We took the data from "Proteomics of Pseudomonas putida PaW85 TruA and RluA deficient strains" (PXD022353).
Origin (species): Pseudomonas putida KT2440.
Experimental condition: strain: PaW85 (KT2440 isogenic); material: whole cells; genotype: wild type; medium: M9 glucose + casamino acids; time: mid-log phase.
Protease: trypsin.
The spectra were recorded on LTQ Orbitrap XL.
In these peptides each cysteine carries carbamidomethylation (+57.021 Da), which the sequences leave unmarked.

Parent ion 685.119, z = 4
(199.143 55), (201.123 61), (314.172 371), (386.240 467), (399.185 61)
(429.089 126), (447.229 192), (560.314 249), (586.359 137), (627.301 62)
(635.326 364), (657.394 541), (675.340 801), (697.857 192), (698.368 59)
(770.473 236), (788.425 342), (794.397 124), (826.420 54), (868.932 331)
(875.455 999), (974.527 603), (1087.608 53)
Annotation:
y4 447.229
y5 560.314
y6 675.340
y7 788.425
y8 875.455
y9 974.527
y10 1087.608
b2 199.143
b3 314.172
b9-H2O 794.397
SI internal 201.123
PTEA internal 399.185
Rank 1: VVDLPSGGSIVIDPTEALVSIDINSAR
ID confidence: strong
Mods: none; Molecular formula: C119H201N31O42; Calculated monoisotopic mass: 2736.4545 Da; Cleavages seen: 9 of 26; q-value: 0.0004; Protein match: Ribonuclease E (rne, Q88LM4); Organism: Pseudomonas putida; Neutral mass: 2736.447 Da